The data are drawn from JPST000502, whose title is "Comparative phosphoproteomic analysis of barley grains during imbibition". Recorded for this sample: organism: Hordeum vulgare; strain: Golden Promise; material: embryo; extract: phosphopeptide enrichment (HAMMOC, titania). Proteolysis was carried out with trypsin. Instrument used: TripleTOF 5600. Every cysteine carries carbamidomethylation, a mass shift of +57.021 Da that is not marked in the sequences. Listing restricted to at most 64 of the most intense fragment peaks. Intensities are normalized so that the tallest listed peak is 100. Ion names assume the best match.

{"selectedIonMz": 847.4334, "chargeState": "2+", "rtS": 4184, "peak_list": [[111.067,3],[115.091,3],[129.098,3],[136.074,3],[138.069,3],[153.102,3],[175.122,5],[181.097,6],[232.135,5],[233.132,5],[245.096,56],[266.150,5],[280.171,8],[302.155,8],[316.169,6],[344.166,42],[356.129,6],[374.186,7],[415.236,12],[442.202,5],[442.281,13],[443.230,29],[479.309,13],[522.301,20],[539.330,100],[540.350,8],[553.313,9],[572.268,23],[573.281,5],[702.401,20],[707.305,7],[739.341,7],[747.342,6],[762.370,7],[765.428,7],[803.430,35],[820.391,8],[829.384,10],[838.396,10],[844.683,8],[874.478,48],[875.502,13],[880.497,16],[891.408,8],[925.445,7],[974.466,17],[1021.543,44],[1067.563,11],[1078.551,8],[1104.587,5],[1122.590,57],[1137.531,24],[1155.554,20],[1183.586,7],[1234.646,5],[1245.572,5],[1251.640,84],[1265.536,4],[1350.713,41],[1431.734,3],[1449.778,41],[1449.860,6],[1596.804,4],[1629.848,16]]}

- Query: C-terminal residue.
  That is arginine (R).

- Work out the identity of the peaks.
  y4 at 442.281 | y5 at 539.330 | y6 at 702.401 | y7 at 803.430 | y8 at 874.478 | y9 at 1021.543 | y10 at 1122.590 | y11 at 1251.640 | y12 at 1350.713 | y13 at 1449.778 | y14 at 1596.804 | b2 at 245.096 | b3 at 344.166 | b4 at 443.230 | b5 at 572.268 | b7 at 820.391 | b10 at 1155.554 | y5-NH3 at 522.301 | y10-H2O at 1104.587 | b2-CH4SO at 181.097 | b9-H2O at 974.466 | b10-H2O at 1137.531 | a3 at 316.169 | a4 at 415.236 | immonium Y at 136.074

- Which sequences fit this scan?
  PM(ox)VVETFATYPPLGR
Match confidence: firm

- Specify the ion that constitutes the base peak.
  Assignment for m/z 539.330: y5, i.e. the last 5 residues (PPLGR), charge 1+.

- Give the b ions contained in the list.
  b2, b3, b4, b5, b7 and b10.